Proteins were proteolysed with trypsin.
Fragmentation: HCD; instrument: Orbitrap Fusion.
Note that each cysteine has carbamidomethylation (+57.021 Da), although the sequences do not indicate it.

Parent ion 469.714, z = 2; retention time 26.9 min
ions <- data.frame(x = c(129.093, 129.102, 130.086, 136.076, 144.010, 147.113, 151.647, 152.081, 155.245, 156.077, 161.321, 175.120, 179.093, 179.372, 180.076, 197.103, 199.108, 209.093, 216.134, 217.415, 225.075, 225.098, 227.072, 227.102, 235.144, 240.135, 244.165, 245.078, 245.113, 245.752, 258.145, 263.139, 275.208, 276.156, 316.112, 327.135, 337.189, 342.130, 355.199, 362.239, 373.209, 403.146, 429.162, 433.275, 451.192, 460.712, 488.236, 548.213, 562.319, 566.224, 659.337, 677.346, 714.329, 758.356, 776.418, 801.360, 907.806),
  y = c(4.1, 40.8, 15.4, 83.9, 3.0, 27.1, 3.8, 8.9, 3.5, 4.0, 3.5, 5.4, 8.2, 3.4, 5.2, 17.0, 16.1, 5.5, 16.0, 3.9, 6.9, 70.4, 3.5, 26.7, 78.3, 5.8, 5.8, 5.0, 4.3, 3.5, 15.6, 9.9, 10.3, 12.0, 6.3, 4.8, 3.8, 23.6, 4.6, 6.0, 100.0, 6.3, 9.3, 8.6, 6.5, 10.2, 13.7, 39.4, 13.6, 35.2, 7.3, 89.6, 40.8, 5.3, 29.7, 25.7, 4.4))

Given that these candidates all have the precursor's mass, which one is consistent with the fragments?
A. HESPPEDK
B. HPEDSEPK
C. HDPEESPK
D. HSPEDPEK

HSPEDPEK, labeled D. Totals of matched b and y ions: 4 for A, 5 for B, 3 for C and 9 for D.

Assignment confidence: firm
Peak identities:
m/z 129.10: y1-H2O
m/z 130.09: y1-NH3
m/z 147.11: y1
m/z 197.10: a2
m/z 199.11: PE-CO internal
m/z 209.09: PE-H2O internal
m/z 225.10: b2
m/z 227.10: PE internal
m/z 245.08: ED internal
m/z 258.15: y2-H2O
m/z 276.16: y2
m/z 342.13: PED internal
m/z 355.20: y3-H2O
m/z 373.21: y3
m/z 429.16: SPED internal
m/z 451.19: b4
m/z 460.71: precursor-H2O++
m/z 488.24: y4
m/z 548.21: b5-H2O
m/z 566.22: b5
m/z 714.33: y6
m/z 801.36: y7
Probable second peptide in the scan: YVDEASKK, 2+, precursor 470.24. Ions: b2 263.14, y2 275.21, y3 362.24, y4 433.28, y5 562.32, y6 677.35, y7 776.42